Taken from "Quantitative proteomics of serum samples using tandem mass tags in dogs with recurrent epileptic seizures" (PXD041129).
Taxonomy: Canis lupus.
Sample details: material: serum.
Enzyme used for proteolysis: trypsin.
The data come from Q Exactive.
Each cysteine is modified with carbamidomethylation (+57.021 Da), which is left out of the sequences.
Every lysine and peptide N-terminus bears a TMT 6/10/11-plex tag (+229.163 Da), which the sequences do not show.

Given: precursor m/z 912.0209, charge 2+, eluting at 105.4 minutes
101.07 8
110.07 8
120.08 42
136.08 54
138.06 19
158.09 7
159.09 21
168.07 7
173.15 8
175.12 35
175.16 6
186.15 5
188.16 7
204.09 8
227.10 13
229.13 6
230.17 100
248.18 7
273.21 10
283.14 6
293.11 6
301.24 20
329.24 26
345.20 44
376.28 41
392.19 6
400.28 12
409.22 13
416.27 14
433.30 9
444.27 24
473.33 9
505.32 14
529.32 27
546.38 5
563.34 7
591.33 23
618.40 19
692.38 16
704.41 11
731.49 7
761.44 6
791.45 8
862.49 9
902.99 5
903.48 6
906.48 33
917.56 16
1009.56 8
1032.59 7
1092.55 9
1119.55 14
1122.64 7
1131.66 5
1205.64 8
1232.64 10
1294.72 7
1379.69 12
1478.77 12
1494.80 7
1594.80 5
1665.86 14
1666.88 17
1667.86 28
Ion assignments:
y1 +K: 376.28
y2 +E: 505.32
y3 +L: 618.40
y4 +I: 731.49
y5 +W: 917.56
y6 +D: 1032.59
y7 +V: 1131.66
y8 +Y: 1294.72
y10 +AE: 1494.80
b1 +V: 329.24
b2 +A: 400.28
b3 +E: 529.32
b4 +Y: 692.38
b5 +V: 791.45
b6 +D: 906.48
b7 +W: 1092.55
b8 +I: 1205.64
a1: 301.24
immonium Y: 136.08
immonium W: 159.09
cleaved tag: 230.17
Shortlist: {"VAEYVDWILEK": 0.99}
Calculated mass: 1822.0282 Da
Intensity explained: 47%
Bond coverage: 10 of 10
Observed mass: 1822.027 Da
Order taken from the database: none
Further peaks fit a co-eluting peptide: DVFLGTFLYEYAR, charge 2, m/z 911.98; its peaks: y1 175.12, y3 409.22, b2 444.27, b3 591.33, b4 704.41, b5 761.44, b7 1009.56, y9 1119.55, b8 1122.64, y10 1232.64, y12 1478.77